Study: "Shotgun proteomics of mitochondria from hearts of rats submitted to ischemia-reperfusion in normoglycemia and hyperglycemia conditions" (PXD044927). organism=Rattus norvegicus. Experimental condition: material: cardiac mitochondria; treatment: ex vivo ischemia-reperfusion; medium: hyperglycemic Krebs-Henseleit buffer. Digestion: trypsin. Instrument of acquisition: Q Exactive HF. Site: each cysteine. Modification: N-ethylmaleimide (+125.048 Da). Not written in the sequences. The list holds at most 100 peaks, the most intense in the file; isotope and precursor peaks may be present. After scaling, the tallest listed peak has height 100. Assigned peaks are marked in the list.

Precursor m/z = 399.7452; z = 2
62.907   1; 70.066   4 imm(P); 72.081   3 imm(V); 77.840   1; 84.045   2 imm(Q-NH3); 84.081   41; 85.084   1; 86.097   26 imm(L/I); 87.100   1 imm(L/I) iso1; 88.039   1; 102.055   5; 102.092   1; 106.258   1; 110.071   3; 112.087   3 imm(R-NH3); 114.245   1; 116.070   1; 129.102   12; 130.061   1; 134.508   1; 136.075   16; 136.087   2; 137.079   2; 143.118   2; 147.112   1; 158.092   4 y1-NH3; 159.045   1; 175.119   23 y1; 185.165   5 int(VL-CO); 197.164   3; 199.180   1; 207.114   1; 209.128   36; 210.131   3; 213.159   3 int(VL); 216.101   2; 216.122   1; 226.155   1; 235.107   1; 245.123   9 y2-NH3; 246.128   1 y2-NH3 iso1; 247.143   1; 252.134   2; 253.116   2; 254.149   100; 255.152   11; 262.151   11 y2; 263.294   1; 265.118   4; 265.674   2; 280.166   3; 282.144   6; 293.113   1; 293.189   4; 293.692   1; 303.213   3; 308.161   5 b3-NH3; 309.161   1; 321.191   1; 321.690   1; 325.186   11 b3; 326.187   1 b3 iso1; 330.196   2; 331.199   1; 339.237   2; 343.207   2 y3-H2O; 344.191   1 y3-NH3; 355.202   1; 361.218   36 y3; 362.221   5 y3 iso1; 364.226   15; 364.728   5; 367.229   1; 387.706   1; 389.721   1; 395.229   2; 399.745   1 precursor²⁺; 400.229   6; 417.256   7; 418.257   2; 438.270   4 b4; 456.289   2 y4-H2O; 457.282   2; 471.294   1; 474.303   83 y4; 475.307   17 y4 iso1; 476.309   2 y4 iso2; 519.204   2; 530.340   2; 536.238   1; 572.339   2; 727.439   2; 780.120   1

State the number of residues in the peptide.
It contains 7 residues.

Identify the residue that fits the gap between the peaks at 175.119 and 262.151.
With a residue mass of 87.032, serine (S) matches the gap of 87.032.

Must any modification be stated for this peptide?
No reportable modification.

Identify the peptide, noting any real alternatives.
QPVLVSR
Est. probability: 85%
Other candidates: none found